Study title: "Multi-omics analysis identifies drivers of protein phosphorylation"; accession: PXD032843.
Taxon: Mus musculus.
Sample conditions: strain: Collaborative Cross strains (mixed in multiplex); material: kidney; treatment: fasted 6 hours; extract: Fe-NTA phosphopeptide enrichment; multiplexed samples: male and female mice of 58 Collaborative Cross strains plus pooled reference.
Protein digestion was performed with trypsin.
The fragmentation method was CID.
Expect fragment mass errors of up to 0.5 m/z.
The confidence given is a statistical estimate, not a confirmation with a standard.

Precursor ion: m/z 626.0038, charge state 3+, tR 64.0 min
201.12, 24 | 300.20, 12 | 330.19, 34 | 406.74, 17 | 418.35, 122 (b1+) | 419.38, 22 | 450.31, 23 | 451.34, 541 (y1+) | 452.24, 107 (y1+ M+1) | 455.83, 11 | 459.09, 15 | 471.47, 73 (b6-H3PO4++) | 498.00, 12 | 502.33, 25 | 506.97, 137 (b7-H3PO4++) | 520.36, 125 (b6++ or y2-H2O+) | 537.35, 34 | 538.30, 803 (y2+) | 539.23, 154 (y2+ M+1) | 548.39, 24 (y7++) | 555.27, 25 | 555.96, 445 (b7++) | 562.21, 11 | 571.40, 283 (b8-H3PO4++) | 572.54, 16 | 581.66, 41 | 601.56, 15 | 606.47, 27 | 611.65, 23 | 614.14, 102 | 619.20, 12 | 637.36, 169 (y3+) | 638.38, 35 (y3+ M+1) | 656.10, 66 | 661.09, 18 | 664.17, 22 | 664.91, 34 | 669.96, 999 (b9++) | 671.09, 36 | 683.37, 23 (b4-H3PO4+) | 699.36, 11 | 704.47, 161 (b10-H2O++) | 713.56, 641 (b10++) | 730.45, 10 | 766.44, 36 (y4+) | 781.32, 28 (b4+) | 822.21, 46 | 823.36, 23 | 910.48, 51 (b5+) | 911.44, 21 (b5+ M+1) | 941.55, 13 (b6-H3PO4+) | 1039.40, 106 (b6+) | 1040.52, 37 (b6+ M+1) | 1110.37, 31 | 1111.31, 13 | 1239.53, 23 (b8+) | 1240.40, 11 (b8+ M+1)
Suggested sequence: (+304.21)-LPS(+79.97)VEEAEVSK(+304.21)
Estimated confidence: 0.99
Formula: C67[13C]14H137N14[15N]4O29P | Monoisotopic mass: 1874.9888 Da | Share of listed intensity explained: 86% | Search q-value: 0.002 | Species: Mus musculus | Observed mass: 1874.990 Da | Residues the ladder does not order: P2-V4